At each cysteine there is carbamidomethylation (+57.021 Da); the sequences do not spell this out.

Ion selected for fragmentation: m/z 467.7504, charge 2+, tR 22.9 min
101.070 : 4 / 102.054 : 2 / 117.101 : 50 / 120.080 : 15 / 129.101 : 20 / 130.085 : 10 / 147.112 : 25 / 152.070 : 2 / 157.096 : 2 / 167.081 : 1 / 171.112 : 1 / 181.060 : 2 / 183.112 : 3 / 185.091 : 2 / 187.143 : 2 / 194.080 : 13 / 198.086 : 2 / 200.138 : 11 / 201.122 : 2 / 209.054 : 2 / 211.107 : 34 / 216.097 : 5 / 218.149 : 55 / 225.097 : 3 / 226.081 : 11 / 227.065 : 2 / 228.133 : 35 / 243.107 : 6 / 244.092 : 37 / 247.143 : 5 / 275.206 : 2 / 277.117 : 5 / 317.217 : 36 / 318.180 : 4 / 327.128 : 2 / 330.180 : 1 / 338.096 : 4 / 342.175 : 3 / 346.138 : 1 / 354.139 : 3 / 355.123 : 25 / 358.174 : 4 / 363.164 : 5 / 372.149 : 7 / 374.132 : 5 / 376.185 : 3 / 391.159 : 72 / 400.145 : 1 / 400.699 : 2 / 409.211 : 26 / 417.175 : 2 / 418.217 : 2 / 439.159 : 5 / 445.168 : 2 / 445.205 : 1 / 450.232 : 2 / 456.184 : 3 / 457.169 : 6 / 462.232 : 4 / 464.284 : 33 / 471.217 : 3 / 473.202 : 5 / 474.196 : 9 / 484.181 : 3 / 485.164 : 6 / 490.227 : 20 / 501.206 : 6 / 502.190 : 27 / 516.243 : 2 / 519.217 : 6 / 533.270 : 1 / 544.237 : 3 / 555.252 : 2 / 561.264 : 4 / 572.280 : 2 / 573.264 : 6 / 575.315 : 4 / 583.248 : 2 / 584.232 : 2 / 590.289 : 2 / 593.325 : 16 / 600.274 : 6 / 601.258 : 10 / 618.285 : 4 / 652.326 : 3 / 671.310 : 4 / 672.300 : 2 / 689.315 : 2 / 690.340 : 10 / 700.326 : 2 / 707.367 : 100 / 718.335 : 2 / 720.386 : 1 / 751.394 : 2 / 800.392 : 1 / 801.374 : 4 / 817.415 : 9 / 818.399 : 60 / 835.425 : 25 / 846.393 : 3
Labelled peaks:
y(1) +K	147.112
y(2) +A	218.149
y(3) +V	317.217
y(4) +F	464.284
y(5) +E	593.325
y(6) +N	707.367
y(7) +Q	835.425
y(7)++	418.217
b(2) +VQ	228.133
b(3) +N	342.175
b(4) +E	471.217
b(5) +F	618.285
y(1)-H2O	129.101
y(1)-NH3	130.085
y(2)-NH3	201.122
y(5)-H2O	575.315
y(6)-NH3	690.340
y(7)-H2O	817.415
y(7)-NH3	818.399
y(7)-H2O++	409.211
b(2)-NH3	211.107
b(5)-H2O	600.274
b(5)-NH3	601.258
b(6)-NH3	700.326
a(2)	200.138
a(5)	590.289
int(VA)	171.112
int(NE-CO)	216.097
int(NE-H2O)	226.081
int(QN)	243.107
int(NE)	244.092
int(FV)	247.143
int(EF)	277.117
int(FVA)	318.180
int(QNE-H2O)	354.139
int(EFV-H2O)	358.174
int(QNE)	372.149
int(EFV)	376.185
int(NEF)	391.159
int(NEFV)	490.227
int(QNEF)	519.217
imm. Q	101.070
imm. E	102.054
imm. F	120.080
Sequence: VQNEFVAK
Confidence: firm, 99%
Could also be: none found
PTMs: none | Monoisotopic mass: 933.4920 Da | Error: -6.1 ppm | Backbone bonds with an ion: 7 of 7 | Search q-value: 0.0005 | Protein's organism: Flavobacterium johnsoniae | Observed mass: 933.486 Da | Residues whose order the peaks leave open: none

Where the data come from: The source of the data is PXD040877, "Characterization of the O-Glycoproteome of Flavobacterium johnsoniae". Source species: Flavobacterium johnsoniae UW101. Sample conditions: strain: UW101; material: soluble fraction; extract: SDS-PAGE gel bands, trypsin digest. Digested with trypsin. Acquisition was done on Orbitrap Fusion Lumos.